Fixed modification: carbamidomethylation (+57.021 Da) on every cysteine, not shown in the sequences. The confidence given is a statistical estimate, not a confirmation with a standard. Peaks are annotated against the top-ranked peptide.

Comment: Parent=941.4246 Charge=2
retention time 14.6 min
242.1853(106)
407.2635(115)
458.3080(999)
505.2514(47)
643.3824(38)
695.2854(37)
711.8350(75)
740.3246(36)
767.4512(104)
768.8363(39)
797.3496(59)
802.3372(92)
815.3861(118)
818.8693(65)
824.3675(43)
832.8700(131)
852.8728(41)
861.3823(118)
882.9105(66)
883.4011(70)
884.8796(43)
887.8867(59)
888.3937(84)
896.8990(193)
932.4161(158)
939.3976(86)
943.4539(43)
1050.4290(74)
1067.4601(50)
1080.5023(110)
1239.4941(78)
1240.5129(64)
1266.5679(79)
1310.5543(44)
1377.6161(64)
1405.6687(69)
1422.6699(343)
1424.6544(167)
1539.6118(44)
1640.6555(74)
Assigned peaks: 242.1853 b2, 740.3246 b17^2+, 768.8363 b18^2+, 797.3496 b19^2+, 802.3372 y13, 815.3861 b8, 832.8700 b20^2+, 852.8728 b21-NH3^2+, 861.3823 b21^2+, 884.8796 y22^2+, 887.8867 b22-H2O^2+, 888.3937 b22-NH3^2+, 896.8990 b22^2+, 932.4161 precursor-H2O^2+, 939.3976 y14, 943.4539 b9, 1050.4290 y15-NH3, 1067.4601 y15, 1080.5023 b10, 1239.4941 y17, 1310.5543 y18, 1539.6118 y20, 1640.6555 y21
Putative IDs: {"LKTDNAGDQHGGGGGGGGGAGAA": "99%"}
Modifications: none
Elemental formula: C73H116N28O31
Monoisotopic mass: 1880.8361 Da
Intensity explained: 43%
Protein: Heterogeneous nuclear ribonucleoprotein L (HNRNPL, P14866)
Protein positions: 61-83
Taxon: Homo sapiens
Neutral mass: 1880.835 Da

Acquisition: The sample was prepared from Homo sapiens. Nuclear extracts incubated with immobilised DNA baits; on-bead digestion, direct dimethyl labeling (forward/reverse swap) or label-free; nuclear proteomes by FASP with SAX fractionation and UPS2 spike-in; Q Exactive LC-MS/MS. Experimental condition: strain: K562; treatment: none (nuclear proteome); extract: nuclear extract, FASP digest; method: label-free, SAX fractionation; fraction: SAX pH 11. Fragmentation: HCD.